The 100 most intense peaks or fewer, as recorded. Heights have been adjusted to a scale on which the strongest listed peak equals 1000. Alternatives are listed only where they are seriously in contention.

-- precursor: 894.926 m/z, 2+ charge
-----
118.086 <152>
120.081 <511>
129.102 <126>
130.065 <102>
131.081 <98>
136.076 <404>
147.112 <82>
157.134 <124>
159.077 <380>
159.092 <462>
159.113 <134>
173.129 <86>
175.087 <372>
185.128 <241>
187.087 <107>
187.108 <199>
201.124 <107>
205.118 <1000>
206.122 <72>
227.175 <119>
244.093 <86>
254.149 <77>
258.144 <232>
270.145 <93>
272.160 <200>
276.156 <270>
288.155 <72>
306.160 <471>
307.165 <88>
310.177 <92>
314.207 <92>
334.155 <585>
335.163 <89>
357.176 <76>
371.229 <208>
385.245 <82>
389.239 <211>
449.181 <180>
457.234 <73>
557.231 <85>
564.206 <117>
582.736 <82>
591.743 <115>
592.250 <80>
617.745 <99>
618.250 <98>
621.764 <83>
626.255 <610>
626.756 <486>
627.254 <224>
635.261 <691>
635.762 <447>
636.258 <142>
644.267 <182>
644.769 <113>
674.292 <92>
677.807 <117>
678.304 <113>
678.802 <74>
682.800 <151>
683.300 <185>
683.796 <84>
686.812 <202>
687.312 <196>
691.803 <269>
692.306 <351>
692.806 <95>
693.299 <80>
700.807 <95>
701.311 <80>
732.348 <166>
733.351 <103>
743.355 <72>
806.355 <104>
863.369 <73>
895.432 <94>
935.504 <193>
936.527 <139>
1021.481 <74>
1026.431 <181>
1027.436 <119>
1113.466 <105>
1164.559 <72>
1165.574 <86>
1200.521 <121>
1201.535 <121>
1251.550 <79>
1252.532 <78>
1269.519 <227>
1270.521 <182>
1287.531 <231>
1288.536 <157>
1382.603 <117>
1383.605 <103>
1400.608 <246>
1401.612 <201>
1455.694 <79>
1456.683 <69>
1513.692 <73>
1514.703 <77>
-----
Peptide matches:
  FWDDKNGYSSSILASV | near certain
Mods: none; Chemical formula: C81H117N19O27; Monoisotopic mass: 1787.8366 Da; Intensity explained: 67%; Bonds covered: 13 of 15
Peak labels:
y1	118.086
y2	205.118
y3	276.156
y4	389.239
y14	1455.694
b2	334.155
b3	449.181
b4	564.206
b5	692.306
b6	806.355
b7	863.369
b8	1026.431
b9	1113.466
b9 2+	557.231
b11	1287.531
b11 2+	644.267
b12	1400.608
b12 2+	700.807
b13	1513.692
y2-H2O	187.108
y3-H2O	258.144
y4-H2O	371.229
b5-H2O	674.292
b10-H2O 2+	591.743
b11-H2O	1269.519
b11-H2O 2+	635.261
b12-H2O	1382.603
b12-H2O 2+	691.803
a2	306.160
internal-AS-CO	131.081
internal-LA-CO	157.134
internal-AS	159.077
internal-SI-CO	173.129
internal-LA	185.128
internal-SI	201.124
internal-IL	227.175
internal-LAS-H2O	254.149
internal-SSI-H2O	270.145
internal-LAS	272.160
internal-SSI	288.155
internal-SIL	314.207
internal-SILA	385.245
Imm-F	120.081
Imm-Y	136.076
Imm-W	159.092
y2 isotope	206.122
a2 isotope	307.165
b10-H2O 2+ isotope	592.250
b11-H2O 2+ isotope	635.762
b11-H2O 2+ 2nd isotope	636.258
b11 2+ isotope	644.769
b12 2+ isotope	701.311
b8 isotope	1027.436
b11-H2O isotope	1270.521
b11 isotope	1288.536
b12-H2O isotope	1383.605
b12 isotope	1401.612
b13 isotope	1514.703

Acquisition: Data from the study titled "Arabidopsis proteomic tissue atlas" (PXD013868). Sample organism: Arabidopsis thaliana. The sample: strain: Columbia-0; genotype: wild type. Cleavage enzyme: trypsin. Tandem mass spectra were obtained on Q Exactive HF by means of HCD fragmentation.